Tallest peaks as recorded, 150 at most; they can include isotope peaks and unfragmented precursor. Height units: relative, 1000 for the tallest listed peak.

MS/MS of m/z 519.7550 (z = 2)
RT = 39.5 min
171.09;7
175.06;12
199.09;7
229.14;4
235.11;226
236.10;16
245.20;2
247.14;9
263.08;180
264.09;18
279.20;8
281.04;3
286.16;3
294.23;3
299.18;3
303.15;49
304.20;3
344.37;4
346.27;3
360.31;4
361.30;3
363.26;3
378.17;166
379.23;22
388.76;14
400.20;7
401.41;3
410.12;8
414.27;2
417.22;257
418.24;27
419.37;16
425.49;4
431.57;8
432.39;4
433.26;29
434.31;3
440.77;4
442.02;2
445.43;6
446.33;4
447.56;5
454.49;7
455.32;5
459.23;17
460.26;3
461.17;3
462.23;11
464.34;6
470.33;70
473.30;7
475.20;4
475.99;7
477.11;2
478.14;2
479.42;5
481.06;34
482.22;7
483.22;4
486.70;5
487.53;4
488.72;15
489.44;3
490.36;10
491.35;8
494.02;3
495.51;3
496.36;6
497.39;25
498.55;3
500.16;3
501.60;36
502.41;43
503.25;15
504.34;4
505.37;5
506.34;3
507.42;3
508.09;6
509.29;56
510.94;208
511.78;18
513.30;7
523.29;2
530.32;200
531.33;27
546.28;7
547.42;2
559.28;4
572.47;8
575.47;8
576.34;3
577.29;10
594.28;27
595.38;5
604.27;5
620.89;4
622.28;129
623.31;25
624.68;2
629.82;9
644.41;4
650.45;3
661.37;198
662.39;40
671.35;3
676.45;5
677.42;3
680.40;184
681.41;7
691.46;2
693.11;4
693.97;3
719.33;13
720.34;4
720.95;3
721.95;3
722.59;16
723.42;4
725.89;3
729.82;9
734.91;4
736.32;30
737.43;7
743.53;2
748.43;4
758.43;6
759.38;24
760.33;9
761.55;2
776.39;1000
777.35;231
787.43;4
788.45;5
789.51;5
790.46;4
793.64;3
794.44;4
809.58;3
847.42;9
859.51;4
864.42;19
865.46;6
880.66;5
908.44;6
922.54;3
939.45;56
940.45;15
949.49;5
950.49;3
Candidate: VYDMLNQR
Match confidence: almost certain
Runners-up: -
Modified residues: none | Molecular formula: C44H71N13O14S | Error: -0.9 ppm | Explained intensity: 76% | Species: Clostridioides difficile | Neutral mass: 1037.495 Da | Order not shown by the fragments: Q7-R8
Peak assignments:
* 303.15 = y(2)
* 417.22 = y(3)
* 530.32 = y(4)
* 661.37 = y(5)
* 776.39 = y(6)
* 939.45 = y(7)
* 470.33 = y(7) 2+
* 263.08 = b(2)
* 378.17 = b(3)
* 509.29 = b(4)
* 622.28 = b(5)
* 736.32 = b(6)
* 759.38 = y(6)-NH3
* 235.11 = a(2)
* 594.28 = a(5)
* 510.94 = p-H2O 2+
* 379.23 = b(3) iso1
* 418.24 = y(3) iso1
* 531.33 = y(4) iso1
* 623.31 = b(5) iso1
* 662.39 = y(5) iso1
* 737.43 = b(6) iso1
* 760.33 = y(6)-NH3 iso1
* 777.35 = y(6) iso1
* 940.45 = y(7) iso1

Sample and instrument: The biological source of the sample is Clostridioides difficile 630. Recorded for this sample: strain: 630Δerm; material: cells; extract: cytosolic protein fraction; medium: brain heart infusion (BHI) complex medium; time: late exponential phase; internal standard: 15N-labelled cells grown on 15N-CDCM. Peptides were generated by digestion with trypsin. Measured on LTQ Orbitrap Velos (CID). Low-resolution MS/MS; allow 0.5 m/z on fragment masses.